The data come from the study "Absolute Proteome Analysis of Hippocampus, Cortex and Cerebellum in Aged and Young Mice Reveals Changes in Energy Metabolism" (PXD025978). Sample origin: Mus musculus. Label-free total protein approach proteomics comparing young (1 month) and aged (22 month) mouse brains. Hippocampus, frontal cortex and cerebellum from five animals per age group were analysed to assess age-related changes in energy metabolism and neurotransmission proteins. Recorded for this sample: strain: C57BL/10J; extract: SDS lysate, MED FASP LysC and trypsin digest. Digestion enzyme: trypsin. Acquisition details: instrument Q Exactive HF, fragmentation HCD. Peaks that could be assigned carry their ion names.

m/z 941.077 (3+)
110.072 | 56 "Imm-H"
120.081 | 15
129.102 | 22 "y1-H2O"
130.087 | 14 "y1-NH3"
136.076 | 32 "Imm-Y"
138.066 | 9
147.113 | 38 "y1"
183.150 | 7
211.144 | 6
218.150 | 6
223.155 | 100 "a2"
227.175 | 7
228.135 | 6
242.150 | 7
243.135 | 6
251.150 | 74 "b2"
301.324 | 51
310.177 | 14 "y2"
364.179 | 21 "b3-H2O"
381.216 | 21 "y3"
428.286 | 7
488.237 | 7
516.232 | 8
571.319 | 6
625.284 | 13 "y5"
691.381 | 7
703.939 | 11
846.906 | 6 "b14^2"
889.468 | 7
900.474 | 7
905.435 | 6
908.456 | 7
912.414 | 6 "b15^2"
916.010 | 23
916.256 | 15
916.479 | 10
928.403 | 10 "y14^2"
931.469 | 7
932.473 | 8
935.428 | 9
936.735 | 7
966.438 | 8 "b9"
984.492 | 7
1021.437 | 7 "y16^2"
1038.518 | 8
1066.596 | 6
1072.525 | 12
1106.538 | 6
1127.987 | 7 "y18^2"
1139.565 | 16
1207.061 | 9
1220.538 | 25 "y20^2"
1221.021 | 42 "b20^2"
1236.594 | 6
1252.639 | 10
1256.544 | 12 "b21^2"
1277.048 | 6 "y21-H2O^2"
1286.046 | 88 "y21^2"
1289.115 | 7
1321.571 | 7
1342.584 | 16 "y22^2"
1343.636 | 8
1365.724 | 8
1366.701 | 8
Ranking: {"HIMGQNVADYMRYLMEEDEDAYK": 0.99}
Modifications: none
Formula: C121H181N31O41S3
Calculated monoisotopic mass: 2820.2193 Da
Backbone bonds with an ion: 12 of 22
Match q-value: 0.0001
Source protein: Large ribosomal subunit protein uL18 (Rpl5, P47962)
Residues: 198-220
Measured neutral mass: 2820.209 Da
Residues whose order the peaks leave open: G4-Q5, N6-V7, A8-D9, Y10-L14, E16-D18, E19-D20